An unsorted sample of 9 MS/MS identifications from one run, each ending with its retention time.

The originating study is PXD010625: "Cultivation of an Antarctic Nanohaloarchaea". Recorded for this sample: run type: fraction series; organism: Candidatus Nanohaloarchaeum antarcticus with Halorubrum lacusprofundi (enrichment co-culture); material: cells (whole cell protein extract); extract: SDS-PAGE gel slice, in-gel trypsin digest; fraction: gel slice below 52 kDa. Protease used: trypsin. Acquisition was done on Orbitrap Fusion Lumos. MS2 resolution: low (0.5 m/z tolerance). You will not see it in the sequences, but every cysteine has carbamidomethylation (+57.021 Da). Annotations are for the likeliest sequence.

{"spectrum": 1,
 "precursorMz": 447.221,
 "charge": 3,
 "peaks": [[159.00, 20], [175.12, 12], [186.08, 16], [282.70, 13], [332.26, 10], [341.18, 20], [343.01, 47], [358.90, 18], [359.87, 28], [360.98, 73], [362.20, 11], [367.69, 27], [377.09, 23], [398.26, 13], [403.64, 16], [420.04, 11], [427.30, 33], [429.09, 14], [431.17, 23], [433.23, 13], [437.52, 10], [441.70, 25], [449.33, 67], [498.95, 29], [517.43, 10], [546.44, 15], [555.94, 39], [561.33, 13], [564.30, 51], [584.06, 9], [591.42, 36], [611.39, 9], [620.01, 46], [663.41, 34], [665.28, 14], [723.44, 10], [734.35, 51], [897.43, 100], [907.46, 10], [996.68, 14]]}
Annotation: y1 +R (175.12), y3 +HD (427.30), y4 +H (564.30), y4(2+) (282.70), y5 +V (663.41), y5(2+) (332.26), y6 +A (734.35), y6(2+) (367.69), y7 +Y (897.43), y7(2+) (449.33), y8 +V (996.68), y8(2+) (498.95), y9(2+) +N (555.94), y10(2+) +A (591.42), y11(2+) +G (620.01), b2 +TG (159.00), y6-H2O(2+) (358.90)
First choice: TGANVYAVHHDR
Posterior probability: 99%
RT (min): 20.8

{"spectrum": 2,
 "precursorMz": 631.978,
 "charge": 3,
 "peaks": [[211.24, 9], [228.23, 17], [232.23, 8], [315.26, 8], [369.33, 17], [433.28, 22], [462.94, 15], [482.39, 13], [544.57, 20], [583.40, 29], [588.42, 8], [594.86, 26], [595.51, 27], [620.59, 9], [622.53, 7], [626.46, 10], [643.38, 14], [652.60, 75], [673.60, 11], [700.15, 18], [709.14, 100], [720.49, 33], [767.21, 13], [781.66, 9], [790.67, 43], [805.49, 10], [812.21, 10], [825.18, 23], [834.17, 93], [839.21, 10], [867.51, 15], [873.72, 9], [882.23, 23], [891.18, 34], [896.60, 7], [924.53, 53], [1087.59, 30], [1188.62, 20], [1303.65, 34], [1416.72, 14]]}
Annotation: y2 +GR (232.23), y3 +H (369.33), y4 +I (482.39), y5 +T (583.40), y6 +H (720.49), y7 +F (867.51), y8 +G (924.53), y8(2+) (462.94), y9 +Y (1087.59), y9(2+) (544.57), y10 +T (1188.62), y10(2+) (594.86), y11 +D (1303.65), y11(2+) (652.60), y12 +L (1416.72), y12(2+) (709.14), y13(2+) +Y (790.67), y14(2+) +S (834.17), y15(2+) +N (891.18), b2 +LN (228.23), b3 +S (315.26), y11-H2O(2+) (643.38), y13-H2O(2+) (781.66), y14-H2O(2+) (825.18), b2-NH3 (211.24)
First choice: LNSYLDTYGFHTIHGR
Posterior probability: 99%
RT (min): 30.5

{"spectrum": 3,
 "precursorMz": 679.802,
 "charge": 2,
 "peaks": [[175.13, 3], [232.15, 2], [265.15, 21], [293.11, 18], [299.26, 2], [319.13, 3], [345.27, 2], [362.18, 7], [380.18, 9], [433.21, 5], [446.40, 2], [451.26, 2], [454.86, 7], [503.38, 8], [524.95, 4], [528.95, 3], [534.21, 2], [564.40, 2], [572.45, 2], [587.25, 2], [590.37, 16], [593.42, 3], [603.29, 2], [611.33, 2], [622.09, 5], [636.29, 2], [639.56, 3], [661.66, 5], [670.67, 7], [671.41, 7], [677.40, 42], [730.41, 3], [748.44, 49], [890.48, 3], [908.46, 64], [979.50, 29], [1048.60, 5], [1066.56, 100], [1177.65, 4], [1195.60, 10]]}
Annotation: y1 +R (175.13), y3 +AV (345.27), y4 +T (446.40), y5 +G (503.38), y6 +S (590.37), y7 +S (677.40), y8 +A (748.44), y9 +C (908.46), y9(2+) (454.86), y10 +A (979.50), y11 +S (1066.56), y12 +E (1195.60), b2 +YE (293.11), b3 +S (380.18), b4 +A (451.26), b5 +C (611.33), y6-H2O (572.45), y8-H2O (730.41), y9-H2O (890.48), y11-H2O (1048.60), y11-H2O(2+) (524.95), y12-H2O (1177.65), b3-H2O (362.18), b4-H2O (433.21), a2 (265.15)
First choice: YESACASSGTAVR
Posterior probability: 99%
RT (min): 21.6

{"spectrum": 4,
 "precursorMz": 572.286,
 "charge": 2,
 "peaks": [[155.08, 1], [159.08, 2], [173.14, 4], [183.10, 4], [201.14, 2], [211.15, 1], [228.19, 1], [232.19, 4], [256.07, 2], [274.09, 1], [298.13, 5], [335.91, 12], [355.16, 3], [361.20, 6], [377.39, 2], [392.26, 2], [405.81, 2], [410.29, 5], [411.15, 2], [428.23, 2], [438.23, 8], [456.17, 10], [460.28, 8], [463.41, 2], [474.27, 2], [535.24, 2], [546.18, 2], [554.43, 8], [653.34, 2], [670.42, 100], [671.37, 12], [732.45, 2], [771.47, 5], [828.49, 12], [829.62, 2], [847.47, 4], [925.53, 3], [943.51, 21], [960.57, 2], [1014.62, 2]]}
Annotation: y2 +GR (232.19), y3 +E (361.20), y4 +V (460.28), y6 +PL (670.42), y6(2+) (335.91), y7 +T (771.47), y8 +G (828.49), y9 +D (943.51), b2 +EA (201.14), b5 +DGT (474.27), y6-NH3 (653.34), y8-H2O(2+) (405.81), y9-H2O (925.53), b2-H2O (183.10), b3-H2O (298.13), b4-H2O (355.16), b5-H2O (456.17), a2 (173.14), y6 13C (671.37), y8 13C (829.62)
First choice: EADGTPLVEGR
Posterior probability: 99%
RT (min): 25.3

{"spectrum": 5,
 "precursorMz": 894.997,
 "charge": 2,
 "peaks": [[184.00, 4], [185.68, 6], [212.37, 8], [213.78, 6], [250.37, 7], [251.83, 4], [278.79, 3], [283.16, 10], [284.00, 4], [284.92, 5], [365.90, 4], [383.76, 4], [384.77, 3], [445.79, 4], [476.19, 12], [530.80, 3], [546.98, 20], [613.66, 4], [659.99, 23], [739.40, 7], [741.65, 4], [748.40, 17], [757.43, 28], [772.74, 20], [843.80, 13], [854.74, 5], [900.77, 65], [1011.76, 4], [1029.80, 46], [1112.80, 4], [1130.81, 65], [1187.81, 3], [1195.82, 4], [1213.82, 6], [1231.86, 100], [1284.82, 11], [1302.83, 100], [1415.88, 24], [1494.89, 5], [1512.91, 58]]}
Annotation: y7 (772.74), y8 +A (843.80), y9 +G (900.77), y10 +E (1029.80), y11 +T (1130.81), y12 +T (1231.86), y13 +A (1302.83), y14 +L (1415.88), y15 +P (1512.91), y10-H2O (1011.76), y12-H2O (1213.82), y13-H2O (1284.82), y15-H2O (1494.89), y15-H2O(2+) (748.40)
First choice: YLPLATTEGALLASVNR
Posterior probability: 99%
RT (min): 38.9

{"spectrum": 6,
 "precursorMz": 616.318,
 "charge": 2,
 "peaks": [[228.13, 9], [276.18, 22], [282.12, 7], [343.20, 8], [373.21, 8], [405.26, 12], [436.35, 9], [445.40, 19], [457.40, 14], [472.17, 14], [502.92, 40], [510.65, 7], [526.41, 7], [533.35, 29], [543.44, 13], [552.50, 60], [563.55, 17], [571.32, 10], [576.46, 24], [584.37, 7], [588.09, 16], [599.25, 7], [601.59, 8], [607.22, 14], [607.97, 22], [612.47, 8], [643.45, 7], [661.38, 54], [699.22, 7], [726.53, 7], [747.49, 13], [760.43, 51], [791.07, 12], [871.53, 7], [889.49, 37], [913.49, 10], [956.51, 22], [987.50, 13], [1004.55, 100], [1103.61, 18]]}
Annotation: y2 +TR (276.18), y3 +E (405.26), y4 +K (533.35), y5 +Q (661.38), y6 +V (760.43), y7 +E (889.49), y7(2+) (445.40), y8 +D (1004.55), y8(2+) (502.92), y9 +V (1103.61), y9(2+) (552.50), y10(2+) +A (588.09), b3 +GAV (228.13), b4 +D (343.20), b5 +E (472.17), b6 +V (571.32), b7 +Q (699.22), b9 +KE (956.51), y5-H2O (643.45), y7-H2O (871.53), y7-H2O(2+) (436.35), y8-NH3 (987.50), p-H2O(2+) (607.22)
First choice: GAVDEVQKETR
Posterior probability: 99%
RT (min): 22.1

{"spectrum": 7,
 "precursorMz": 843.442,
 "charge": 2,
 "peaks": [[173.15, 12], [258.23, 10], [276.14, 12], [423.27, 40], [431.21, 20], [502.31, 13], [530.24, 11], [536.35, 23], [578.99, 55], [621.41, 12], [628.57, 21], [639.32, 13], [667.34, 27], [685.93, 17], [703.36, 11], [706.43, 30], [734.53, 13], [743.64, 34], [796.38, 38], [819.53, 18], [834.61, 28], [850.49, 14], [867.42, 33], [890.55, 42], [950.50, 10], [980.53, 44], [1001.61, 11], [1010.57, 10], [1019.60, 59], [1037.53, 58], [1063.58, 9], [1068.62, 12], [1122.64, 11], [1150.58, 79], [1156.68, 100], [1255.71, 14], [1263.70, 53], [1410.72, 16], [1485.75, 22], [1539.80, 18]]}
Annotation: y2 +EK (276.14), y3 +F (423.27), y4 +I (536.35), y6 +GI (706.43), y7 +L (819.53), y8 +A (890.55), y9 +E (1019.60), y10 +H (1156.68), y10(2+) (578.99), y11 +V (1255.71), y11(2+) (628.57), y12(2+) +D (685.93), y13 +D (1485.75), y13(2+) (743.64), b4 (431.21), b5 +V (530.24), b6 +H (667.34), b7 +E (796.38), b8 +A (867.42), b9 +L (980.53), b10 +G (1037.53), b11 +I (1150.58), b12 +I (1263.70), b13 +F (1410.72), b14 +E (1539.80), y2-H2O (258.23), y9-H2O (1001.61), y13-H2O(2+) (734.53), a2 (173.15), a5 (502.31), a6 (639.32), a11 (1122.64), p-H2O(2+) (834.61)
First choice: SIDDVHEALGIIFEK
Posterior probability: 99%
RT (min): 38.5

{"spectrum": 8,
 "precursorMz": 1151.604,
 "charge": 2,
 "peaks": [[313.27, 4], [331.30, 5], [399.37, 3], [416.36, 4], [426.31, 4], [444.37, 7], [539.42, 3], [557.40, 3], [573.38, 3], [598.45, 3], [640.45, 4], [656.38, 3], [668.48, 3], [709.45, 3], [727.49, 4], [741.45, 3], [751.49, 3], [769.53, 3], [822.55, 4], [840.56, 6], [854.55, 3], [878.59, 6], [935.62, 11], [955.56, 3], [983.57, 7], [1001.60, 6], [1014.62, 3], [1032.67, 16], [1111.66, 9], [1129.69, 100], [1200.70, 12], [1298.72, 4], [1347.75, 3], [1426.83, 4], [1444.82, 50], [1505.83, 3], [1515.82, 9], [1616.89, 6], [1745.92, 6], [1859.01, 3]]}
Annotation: y8 (878.59), y9 +G (935.62), y10 +P (1032.67), y11 +P (1129.69), y12 +A (1200.70), y13 +F (1347.75), y14 +P (1444.82), y15 +A (1515.82), y16 +T (1616.89), y17 +E (1745.92), y18 +I (1859.01), b4 (331.30), b5 +I (444.37), b6 +I (557.40), b10 (955.56), y10-H2O (1014.62), y11-H2O (1111.66), y14-H2O (1426.83), b4-H2O (313.27), b5-H2O (426.31), b6-H2O (539.42), b7-H2O (668.48), b8-H2O (769.53), b9-H2O (840.56), a5 (416.36)
First choice: TGTAIIETAPFAPPGPSGFTLEK
Posterior probability: 99%
RT (min): 38.0

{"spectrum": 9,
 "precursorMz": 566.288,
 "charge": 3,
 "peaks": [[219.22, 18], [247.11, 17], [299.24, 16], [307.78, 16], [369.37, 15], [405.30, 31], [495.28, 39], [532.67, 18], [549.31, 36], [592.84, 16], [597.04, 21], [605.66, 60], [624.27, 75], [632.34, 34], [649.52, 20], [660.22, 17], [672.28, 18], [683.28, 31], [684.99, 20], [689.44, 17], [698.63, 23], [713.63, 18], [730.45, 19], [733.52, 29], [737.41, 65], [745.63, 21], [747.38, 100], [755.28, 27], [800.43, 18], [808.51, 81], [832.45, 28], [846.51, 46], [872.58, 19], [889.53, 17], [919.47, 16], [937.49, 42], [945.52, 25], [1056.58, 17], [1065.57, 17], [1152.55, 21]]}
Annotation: y4 (495.28), y5 +E (624.27), y6 +L (737.41), y6(2+) (369.37), y7 +A (808.51), y8 +E (937.49), y10 +GA (1065.57), y11 +S (1152.55), b2 +VF (247.11), b6 (632.34), b7 +G (689.44), b9 +AE (889.53), y8-H2O (919.47), b7-NH3 (672.28), b11-NH3 (1056.58), b12-H2O(2+) (592.84), a2 (219.22)
First choice: VFLANSGAEALENAYK
Posterior probability: 99%
RT (min): 33.8